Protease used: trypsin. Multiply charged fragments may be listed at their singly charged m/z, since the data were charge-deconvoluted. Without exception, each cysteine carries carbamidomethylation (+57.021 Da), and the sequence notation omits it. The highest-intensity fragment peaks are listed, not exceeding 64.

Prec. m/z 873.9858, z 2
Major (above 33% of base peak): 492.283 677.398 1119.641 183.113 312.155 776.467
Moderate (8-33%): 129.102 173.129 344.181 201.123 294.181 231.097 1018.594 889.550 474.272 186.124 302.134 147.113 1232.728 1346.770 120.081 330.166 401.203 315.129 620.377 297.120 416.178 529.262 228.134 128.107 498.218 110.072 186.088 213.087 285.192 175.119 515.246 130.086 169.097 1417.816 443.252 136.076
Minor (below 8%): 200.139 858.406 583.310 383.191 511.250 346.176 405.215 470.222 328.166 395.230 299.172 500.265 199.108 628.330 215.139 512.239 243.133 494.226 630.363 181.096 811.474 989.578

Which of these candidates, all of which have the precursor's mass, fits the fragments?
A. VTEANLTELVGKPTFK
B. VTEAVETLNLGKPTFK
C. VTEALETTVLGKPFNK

Option: A; peptide: VTEANLTELVGKPTFK.

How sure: near certain, 99%
Marked peaks:
y4	492.283
y6	677.398
y10	1119.641
b2-H2O	183.113
b3-H2O	312.155
y7	776.467
y1-H2O	129.102
a2	173.129
internal LTE	344.181
b2	201.123
y2	294.181
internal TE	231.097
y9	1018.594
y8	889.550
y4-H2O	474.272
internal GK	186.124
internal TEA	302.134
y1	147.113
y11	1232.728
y12	1346.770
Imm-F	120.081
b3	330.166
b4	401.203
internal EAN	315.129
y5	620.377
internal EAN-H2O	297.120
internal TEAN	416.178
internal NL	228.134
b5-NH3	498.218
internal AN	186.088
internal TE-H2O	213.087
internal VGK	285.192
b5	515.246
y1-NH3	130.086
y13	1417.816
internal TELV	443.252
internal NL-CO	200.139
b4-H2O	383.191
internal PTF	346.176
internal PTF-H2O	328.166
y3	395.230
internal ANL	299.172
internal PT	199.108
b6	628.330
internal LT	215.139
internal EL	243.133
internal PT-H2O	181.096